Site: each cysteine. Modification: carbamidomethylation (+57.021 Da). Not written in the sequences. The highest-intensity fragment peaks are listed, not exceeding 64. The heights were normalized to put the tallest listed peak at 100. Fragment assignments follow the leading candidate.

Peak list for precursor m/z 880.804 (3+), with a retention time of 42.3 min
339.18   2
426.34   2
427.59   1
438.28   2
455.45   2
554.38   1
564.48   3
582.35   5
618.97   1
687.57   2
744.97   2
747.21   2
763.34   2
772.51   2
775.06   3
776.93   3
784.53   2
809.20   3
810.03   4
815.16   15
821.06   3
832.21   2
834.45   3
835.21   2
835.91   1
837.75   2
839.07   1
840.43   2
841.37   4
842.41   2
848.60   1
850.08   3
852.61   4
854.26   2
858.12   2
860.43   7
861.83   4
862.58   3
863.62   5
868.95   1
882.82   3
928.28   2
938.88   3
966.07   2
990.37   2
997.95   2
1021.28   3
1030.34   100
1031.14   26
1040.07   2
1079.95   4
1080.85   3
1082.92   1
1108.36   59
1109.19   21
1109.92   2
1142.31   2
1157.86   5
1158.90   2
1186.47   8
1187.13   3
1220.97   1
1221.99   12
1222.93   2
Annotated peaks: y13^2 = 775.06, y18^2 = 1030.34, y20^2 +GV = 1108.36, y22^2 +GV = 1186.47, y23^2 +A = 1221.99, y23^3 = 815.16, b5 = 426.34, b7 +GV = 582.35, b17^2 = 858.12, b7-H2O = 564.48
Top candidate: VVAGVGVPQITAIYDCATEARKHGK (probable)
Share of listed intensity explained: 55%
Bonds covered: 6 of 24
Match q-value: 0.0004
From protein: Inosine-5'-monophosphate dehydrogenase (guaB, P65169)
Position in protein: 311-335
Order not shown by the fragments: G4-V5, G6-V7, P8-A12, I13-A17, T18-K25

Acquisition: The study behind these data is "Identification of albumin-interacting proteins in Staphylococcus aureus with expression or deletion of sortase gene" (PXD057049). Material from Staphylococcus aureus was analysed. Recorded for this sample: genotype: wild type; treatment: albumin bait; extract: albumin pull-down. The digesting enzyme was trypsin. Tandem mass spectra were obtained on LTQ Orbitrap Elite by means of CID fragmentation. Fragment masses are of low resolution, good to about 0.5 m/z.